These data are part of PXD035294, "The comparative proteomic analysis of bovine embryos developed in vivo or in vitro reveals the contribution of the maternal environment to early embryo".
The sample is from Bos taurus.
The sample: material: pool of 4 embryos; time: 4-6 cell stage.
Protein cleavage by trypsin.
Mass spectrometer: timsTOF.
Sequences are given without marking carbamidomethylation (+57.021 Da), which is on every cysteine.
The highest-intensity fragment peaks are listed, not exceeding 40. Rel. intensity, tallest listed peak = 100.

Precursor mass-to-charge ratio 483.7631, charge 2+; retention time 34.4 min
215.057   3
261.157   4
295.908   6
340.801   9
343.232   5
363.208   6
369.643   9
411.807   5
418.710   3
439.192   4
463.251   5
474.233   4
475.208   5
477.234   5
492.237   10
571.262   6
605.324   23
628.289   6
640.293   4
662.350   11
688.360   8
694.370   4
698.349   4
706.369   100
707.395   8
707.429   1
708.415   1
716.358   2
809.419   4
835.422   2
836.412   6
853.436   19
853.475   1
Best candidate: IFTIESTR (confidence 85%); or IFKMWNK (confidence 10%)
More than one peptide fits the precursor and some of the fragments.
Modified residues: none | Elemental formula: C43H71N11O14 | Backbone bonds with an ion: 4 of 7 | Precursor neutral mass: 965.512 Da | Order taken from the database: E5-R8
Annotated peaks (best match):
y6: 706.369
y5: 605.324
y7: 853.436
y4: 492.237
y6-H2O: 688.360
y7-NH3: 836.412
y4-NH3: 475.208
y4-H2O: 474.233
b2: 261.157
y7-NH3^2: 418.710
y7-H2O: 835.422